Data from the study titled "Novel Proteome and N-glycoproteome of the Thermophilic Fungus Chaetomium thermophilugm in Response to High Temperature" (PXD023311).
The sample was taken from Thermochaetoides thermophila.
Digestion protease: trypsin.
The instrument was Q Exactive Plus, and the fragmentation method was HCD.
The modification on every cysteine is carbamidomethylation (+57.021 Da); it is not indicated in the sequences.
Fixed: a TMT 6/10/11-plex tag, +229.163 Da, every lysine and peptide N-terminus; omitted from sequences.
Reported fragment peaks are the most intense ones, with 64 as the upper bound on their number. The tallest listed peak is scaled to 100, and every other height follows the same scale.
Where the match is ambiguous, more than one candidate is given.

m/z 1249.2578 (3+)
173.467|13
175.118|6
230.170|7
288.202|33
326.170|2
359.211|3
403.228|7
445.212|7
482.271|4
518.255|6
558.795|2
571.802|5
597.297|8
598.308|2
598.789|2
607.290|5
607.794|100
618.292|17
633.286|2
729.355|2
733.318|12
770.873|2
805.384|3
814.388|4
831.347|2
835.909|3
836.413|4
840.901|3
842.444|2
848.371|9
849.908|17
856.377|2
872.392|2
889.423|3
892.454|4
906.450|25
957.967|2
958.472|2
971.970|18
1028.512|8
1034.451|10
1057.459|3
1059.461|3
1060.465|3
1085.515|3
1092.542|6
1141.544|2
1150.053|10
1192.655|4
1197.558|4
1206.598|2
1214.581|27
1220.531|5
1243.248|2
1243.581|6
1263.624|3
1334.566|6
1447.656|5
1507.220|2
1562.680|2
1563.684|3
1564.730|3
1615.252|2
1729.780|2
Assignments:
mz,ion
175.118,y1+
288.202,y2+
403.228,y3+
518.255,y4+
633.286,y5+
848.371,y7+
1034.451,y8+
1220.531,y9+
1334.566,y10+
1447.656,y11+
1562.680,y12+
1507.220,y26++
1564.730,y27++
359.211,b1+
618.292,b4+
733.318,b5+
889.423,b6+
445.212,b6++
1214.581,b9+
607.794,b9++
770.873,b13++
814.388,b14++
849.908,b15++
906.450,b16++
971.970,b17++
1028.512,b18++
1092.542,b19++
1150.053,b20++
1206.598,b21++
1263.624,b22++
1729.780,b29++
831.347,y7-NH3+
872.392,b6-NH3+
1197.558,b9-NH3+
598.789,b9-H2O++
805.384,b14-H2O++
840.901,b15-H2O++
1141.544,b20-NH3++
1243.248,precursor-H2O+++
1243.581,precursor-NH3+++
326.170,int(PID)
482.271,int(DRPI)
230.170,cleaved tag
1563.684,y12+ isotope
Best hit: EGSDDRPIDPGATSALMIQDLNWWNTDDDIR (secure)
Chemical formula: C157[13C]4H246N43[15N]O57S
Error: -0.3 ppm
Bond coverage: 22 of 30
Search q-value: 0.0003
Protein match: RRM domain-containing protein (CTHT_0013150, G0S1C9)